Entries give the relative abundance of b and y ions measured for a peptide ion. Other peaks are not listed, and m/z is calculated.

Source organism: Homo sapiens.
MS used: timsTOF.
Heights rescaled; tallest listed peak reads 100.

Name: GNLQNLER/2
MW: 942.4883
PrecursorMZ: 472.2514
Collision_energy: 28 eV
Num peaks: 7
285.16 41 b3
304.16 40 y2
417.25 50 y3
527.26 16 b5
531.29 58 y4
659.35 100 y5
772.43 29 y6

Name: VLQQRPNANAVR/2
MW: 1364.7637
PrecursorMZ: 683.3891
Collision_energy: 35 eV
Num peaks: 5
530.30 79 y5
625.38 100 b5
722.43 63 b6
741.40 41 y7
1191.66 59 b11

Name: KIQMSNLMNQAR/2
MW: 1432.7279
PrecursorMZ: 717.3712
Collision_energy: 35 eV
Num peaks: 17
246.16 100 y2
370.24 42 b3
374.21 73 y3
488.26 42 y4
501.29 62 b4
588.32 46 b5
619.30 55 y5
702.36 34 b6
732.38 28 y6
815.44 21 b7
846.43 53 y7
933.46 40 y8
946.48 76 b8
1064.50 34 y9
1188.59 34 b10
1192.56 58 y10
1305.64 22 y11

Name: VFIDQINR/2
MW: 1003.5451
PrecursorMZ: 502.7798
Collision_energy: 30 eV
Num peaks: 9
247.14 39 b2
402.25 33 y3
475.26 38 b4
530.30 49 y4
603.31 21 b5
645.33 53 y5
716.40 19 b6
758.42 100 y6
905.48 60 y7

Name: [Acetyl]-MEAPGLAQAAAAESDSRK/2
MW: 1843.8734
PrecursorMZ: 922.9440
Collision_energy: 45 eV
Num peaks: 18
303.10 63 b2
303.21 62 y2
374.14 66 b3
390.25 46 y3
528.21 100 b5
592.30 66 y5
641.30 35 b6
721.35 33 y6
792.38 30 y7
863.42 19 y8
911.43 23 b9
934.46 38 y9
982.47 20 b10
1005.50 63 y10
1133.55 43 y11
1204.59 41 y12
1374.70 44 y14
1471.75 32 y15

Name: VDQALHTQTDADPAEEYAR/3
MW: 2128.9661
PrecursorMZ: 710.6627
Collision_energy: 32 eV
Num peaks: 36
215.10 21 b2
343.16 33 b3
409.22 22 y3
414.20 16 b4
418.20 82 y7 2+
447.23 36 b8 2+
475.71 55 y8 2+
497.75 24 b9 2+
527.28 25 b5
538.26 8 y4
555.26 33 b10 2+
590.78 23 b11 2+
619.27 19 y11 2+
648.30 43 b12 2+
664.34 16 b6
667.30 25 y5
696.82 14 b13 2+
732.34 20 b14 2+
738.34 18 y6
765.39 13 b7
802.35 10 y14 2+
835.39 100 y7
858.89 12 y15 2+
893.45 25 b8
894.41 19 y16 2+
950.42 22 y8
958.44 19 y17 2+
994.50 20 b9
1015.96 23 y18 2+
1021.46 30 y9
1109.52 12 b10
1136.49 11 y10
1180.56 11 b11
1237.53 14 y11
1295.59 17 b12
1365.59 16 y12

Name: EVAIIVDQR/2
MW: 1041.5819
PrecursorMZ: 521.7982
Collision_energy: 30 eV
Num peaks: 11
229.12 24 b2
300.16 19 b3
303.18 49 y2
413.24 42 b4
418.20 35 y3
517.27 74 y4
526.32 18 b5
630.36 100 y5
743.44 52 y6
814.48 83 y7
913.55 10 y8

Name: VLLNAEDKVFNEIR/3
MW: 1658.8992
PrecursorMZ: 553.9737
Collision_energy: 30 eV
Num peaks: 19
288.20 56 y2
417.25 39 y3
453.26 82 y7 2+
531.29 52 y4
575.30 66 y9 2+
610.82 53 y10 2+
622.34 78 b11 2+
667.84 74 y11 2+
678.36 100 y5
724.38 47 y12 2+
755.39 37 b7
777.43 44 y6
780.92 56 y13 2+
883.49 47 b8
905.52 59 y7
982.56 26 b9
1020.55 23 y8
1149.59 30 y9
1220.63 45 y10

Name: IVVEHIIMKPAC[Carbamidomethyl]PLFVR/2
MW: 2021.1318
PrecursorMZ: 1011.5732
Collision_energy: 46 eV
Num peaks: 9
578.33 28 b5
631.39 29 y5
691.41 80 b6
804.50 100 b7
935.54 28 b8
959.51 38 y8
1087.61 54 y9
1218.65 30 y10
1331.73 28 y11

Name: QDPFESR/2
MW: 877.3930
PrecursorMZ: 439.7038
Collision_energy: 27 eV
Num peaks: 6
262.15 14 y2
391.19 38 y3
538.26 49 y4
635.31 100 y5
704.29 18 b6
750.34 41 y6